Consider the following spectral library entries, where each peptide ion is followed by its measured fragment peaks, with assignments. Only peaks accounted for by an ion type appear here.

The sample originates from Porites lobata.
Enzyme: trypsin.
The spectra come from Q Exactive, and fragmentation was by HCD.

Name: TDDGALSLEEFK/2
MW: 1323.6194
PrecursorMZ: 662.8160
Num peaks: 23
101.071 28 internal GA-CO
120.081 63 immonium F
129.066 31 internal GA
129.102 39 y1-H2O+
130.086 23 y1-NH3+
147.113 44 y1+
173.056 28 internal DG
189.087 67 a2+
201.123 22 internal LS
215.139 26 internal LE-CO
217.082 100 b2+
243.134 19 internal LE
244.093 34 internal DGA
277.155 20 y2-NH3+
294.181 42 y2+
332.109 27 b3+
423.224 20 y3+
442.156 26 b5-H2O+
665.350 30 y5+
752.382 97 y6+
865.467 88 y7+
993.525 34 y9+
1108.551 56 y10+
Chance of being right: 0.99

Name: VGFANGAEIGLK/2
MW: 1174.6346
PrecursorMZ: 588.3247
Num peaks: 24
84.045 5 immonium E-H2O
84.081 4 immonium K-NH3
86.097 27 immonium L/I
102.055 8 immonium E
120.081 100 immonium F
129.102 10 a2+
130.086 4 y1-NH3+
147.113 11 y1+
157.097 9 b2+
177.102 10 internal GF-CO
191.118 9 internal FA-CO
205.097 8 internal GF
219.113 8 internal FA
304.165 15 b3+
317.218 12 y3+
430.302 11 y4+
559.345 6 y5+
630.379 5 y6+
687.403 16 y7+
801.445 21 y8+
855.453 4 y9-NH3+
872.482 25 y9+
1019.553 5 y10+
1076.576 10 y11+
Chance of being right: 0.99

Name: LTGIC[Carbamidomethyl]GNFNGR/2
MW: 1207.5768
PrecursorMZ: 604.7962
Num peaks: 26
86.097 81 immonium L/I
120.081 5 immonium F
133.043 17 immonium C(cam)
143.118 31 internal GI-CO
171.113 9 internal GI
175.119 10 y1+
187.144 37 a2+
197.128 10 b2-H2O+
215.139 33 b2+
232.140 8 y2+
244.165 5 a3+
254.150 54 b3-H2O+
272.160 22 b3+
346.183 8 y3+
404.163 5 y7-NH3++
412.677 24 y7++
469.219 5 y8++
493.251 10 y4+
548.255 6 y10++
607.294 9 y5+
664.316 49 y6+
807.324 7 y7-NH3+
824.346 100 y7+
937.429 7 y8+
994.451 40 y9+
1095.500 6 y10+
Chance of being right: 0.99

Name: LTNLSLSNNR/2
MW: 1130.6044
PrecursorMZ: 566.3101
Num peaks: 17
86.097 100 immonium L/I
87.056 21 immonium N
173.129 17 internal LS-CO
175.119 23 y1+
183.113 16 internal LS-H2O
187.144 21 a2+
197.128 9 b2-H2O+
201.123 20 internal LS
215.139 14 b2+
216.098 9 internal TN
311.171 15 b3-H2O+
329.182 16 b3+
490.236 22 y4+
603.320 14 y5+
690.353 54 y6+
803.435 13 y7+
917.480 20 y8+
Chance of being right: 0.99

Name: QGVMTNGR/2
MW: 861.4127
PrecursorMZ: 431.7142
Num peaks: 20
72.081 89 immonium V
74.061 17 immonium T
84.045 22 immonium Q-NH3
101.071 23 a1+
104.053 42 immonium M
158.092 10 a2+
168.077 40 b2-H2O+
169.061 9 b2-NH3+
175.119 27 y1+
186.087 15 b2+
216.098 23 internal TN
232.141 14 y2+
267.145 11 b3-H2O+
268.129 9 b3-NH3+
285.155 10 b3+
346.183 25 y3+
422.708 100 p-H2O++
447.231 65 y4+
578.271 47 y5+
677.339 9 y6+
Chance of being right: 0.99

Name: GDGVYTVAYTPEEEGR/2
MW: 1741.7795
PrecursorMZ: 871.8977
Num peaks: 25
136.076 17 immonium Y
175.119 5 y1+
201.123 5 internal TV
230.077 14 b3+
232.140 11 y2+
247.108 7 internal YT-H2O
265.118 8 internal YT
301.151 23 a4+
311.134 4 b4-H2O+
320.160 4 internal GVY
329.145 19 b4+
361.183 8 y3+
464.214 13 a5+
490.226 9 y4+
492.209 5 b5+
575.246 12 b6-H2O+
674.314 11 b7-H2O+
716.320 47 y6+
745.352 6 b8-H2O+
817.368 38 y7+
980.431 57 y8+
1051.468 100 y9+
1150.537 33 y10+
1251.584 35 y11+
1414.647 24 y12+
Chance of being right: 0.99